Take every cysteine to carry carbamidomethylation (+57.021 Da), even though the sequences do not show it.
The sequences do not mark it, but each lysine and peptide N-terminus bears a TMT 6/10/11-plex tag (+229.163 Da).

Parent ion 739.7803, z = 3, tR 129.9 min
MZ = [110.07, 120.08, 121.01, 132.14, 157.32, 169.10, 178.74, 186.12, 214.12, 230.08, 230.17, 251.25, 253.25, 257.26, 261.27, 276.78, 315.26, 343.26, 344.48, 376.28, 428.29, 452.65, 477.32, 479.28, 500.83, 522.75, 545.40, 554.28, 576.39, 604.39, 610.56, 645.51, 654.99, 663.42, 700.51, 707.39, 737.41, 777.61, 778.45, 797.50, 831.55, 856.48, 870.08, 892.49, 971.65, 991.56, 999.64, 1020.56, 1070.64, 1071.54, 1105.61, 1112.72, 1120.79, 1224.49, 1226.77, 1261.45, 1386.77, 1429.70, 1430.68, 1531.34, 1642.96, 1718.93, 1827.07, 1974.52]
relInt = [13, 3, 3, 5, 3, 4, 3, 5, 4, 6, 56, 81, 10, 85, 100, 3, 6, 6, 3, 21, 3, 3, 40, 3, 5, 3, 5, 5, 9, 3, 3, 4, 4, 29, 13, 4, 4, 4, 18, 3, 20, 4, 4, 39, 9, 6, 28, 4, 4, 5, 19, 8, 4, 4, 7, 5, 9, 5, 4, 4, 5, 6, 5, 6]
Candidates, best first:
1. LKMPAINVNDSVTK (prob. 0.99)
Formula: C90[13C]12H176N21[15N]3O27S
Explained intensity: 43%
Protein: Adenosylhomocysteinase (MGAL_10B091492, A0A8B6DSL8)
Species: Mytilus galloprovincialis
Precursor neutral mass: 2216.319 Da
Assigned peaks: 230.17 is cleaved tag, 315.26 is a1, 343.26 is b1, 376.28 is y1, 477.32 is y2, 576.39 is y3, 663.42 is y4, 700.51 is b2, 778.45 is y5, 831.55 is b3, 892.49 is y6, 971.65 is a5, 991.56 is y7, 999.64 is b5, 1105.61 is y8, 1112.72 is b6, 1226.77 is b7, 1386.77 is y11

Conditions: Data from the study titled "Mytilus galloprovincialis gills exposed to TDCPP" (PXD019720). The sample was prepared from Mytilus galloprovincialis. Experimental condition: run type: fraction series; material: gills; mixed conditions: control, solvent control (acetone) and TDCPP 10 µg/L at 7 and 28 days; extract: high pH reversed-phase peptide fraction; fraction: fraction 7. Protein cleavage by trypsin. Acquisition was done on LTQ Orbitrap Elite.